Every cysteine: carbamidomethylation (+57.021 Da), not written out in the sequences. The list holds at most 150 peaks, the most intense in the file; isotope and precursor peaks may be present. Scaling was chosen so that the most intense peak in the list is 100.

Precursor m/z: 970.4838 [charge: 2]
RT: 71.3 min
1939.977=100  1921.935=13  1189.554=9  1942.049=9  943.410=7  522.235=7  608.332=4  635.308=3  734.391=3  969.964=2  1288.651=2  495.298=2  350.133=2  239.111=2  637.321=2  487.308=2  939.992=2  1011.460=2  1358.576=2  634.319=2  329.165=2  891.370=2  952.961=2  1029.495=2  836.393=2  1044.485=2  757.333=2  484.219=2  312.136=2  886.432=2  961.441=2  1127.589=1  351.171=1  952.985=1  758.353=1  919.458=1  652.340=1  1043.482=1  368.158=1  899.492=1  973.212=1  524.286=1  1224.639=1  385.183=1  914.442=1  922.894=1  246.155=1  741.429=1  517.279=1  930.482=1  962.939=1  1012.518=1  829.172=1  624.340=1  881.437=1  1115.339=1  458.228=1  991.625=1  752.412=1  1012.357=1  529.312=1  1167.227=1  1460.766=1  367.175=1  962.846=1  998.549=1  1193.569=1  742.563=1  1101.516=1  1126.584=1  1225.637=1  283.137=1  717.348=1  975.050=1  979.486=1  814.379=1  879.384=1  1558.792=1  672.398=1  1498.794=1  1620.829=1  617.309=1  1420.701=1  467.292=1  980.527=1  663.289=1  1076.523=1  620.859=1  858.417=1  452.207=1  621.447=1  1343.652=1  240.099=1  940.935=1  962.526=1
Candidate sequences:
1. QQAGPGLVFVEGGTFTM(+15.99)GK - very likely, 90%
Modifications: oxidation on M17; Elemental formula: C86H134N22O27S; Error: +1.1 ppm; Backbone bonds with an ion: 6 of 18
Interpreted peaks:
y3 +M(+15.99)GK: 351.17
y8: 814.38
y9 +E: 943.41
y11 +FV: 1189.55
b4: 385.18
b7 +PGL: 652.34
b11: 1126.58
b2-H2O: 239.11
b2-NH3: 240.10
b4-H2O: 367.18
b4-NH3: 368.16
b6-NH3: 522.24
b7-NH3: 635.31
b10-NH3: 980.53

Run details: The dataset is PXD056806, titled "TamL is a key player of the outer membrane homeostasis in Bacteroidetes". Derived from Flavobacterium johnsoniae. Sample details: medium: CYE medium. The peptides result from digestion with trypsin. The mass spectrometer was timsTOF Pro.